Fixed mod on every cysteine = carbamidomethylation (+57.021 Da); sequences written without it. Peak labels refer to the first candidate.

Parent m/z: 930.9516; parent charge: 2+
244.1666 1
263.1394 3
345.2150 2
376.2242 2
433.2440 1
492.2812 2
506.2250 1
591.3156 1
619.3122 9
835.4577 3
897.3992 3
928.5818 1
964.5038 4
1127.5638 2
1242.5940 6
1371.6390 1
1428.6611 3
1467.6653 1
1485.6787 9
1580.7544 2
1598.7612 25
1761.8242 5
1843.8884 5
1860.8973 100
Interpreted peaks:
244.1666: y2+ +PK
345.2150: y3+ +T
492.2812: y4+ +F
835.4577: y6+ +K[+86.0368]E
964.5038: y7+ +E
1127.5638: y8+ +Y
1242.5940: y9+ +D
1371.6390: y10+ +E
1428.6611: y11+ +G
1485.6787: y12+ +G
1598.7612: y13+ +I
1761.8242: y14+ +Y
263.1394: b2+ +VY
376.2242: b3+ +I
433.2440: b4+ +G
619.3122: b6+ +GE
897.3992: b8+ +DY
1467.6653: y12-H2O+
1580.7544: y13-H2O+
591.3156: a6+
1860.8973: p+
Proposed sequence: VYIGGEDYEK[+86.0368]EFTPK [0.90]
PTMs: hydroxyisobutyrylation on K10 | Chemical formula: C86H125N17O29 | Precursor error: +3.1 ppm | Intensity explained: 96% | Bond coverage: 12 of 14 | Protein match: Indolethylamine N-methyltransferase (Inmt, P40936) | Protein positions: 5-19 | Order not shown by the fragments: K10-E11, P14-K15

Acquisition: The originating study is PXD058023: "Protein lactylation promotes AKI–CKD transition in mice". Source species: Mus musculus. The sample: material: kidney. Enzyme: trypsin. Instrument = timsTOF Pro. Peaks come from MaxQuant's processed lists, in which most multiply charged fragments are given as 1+.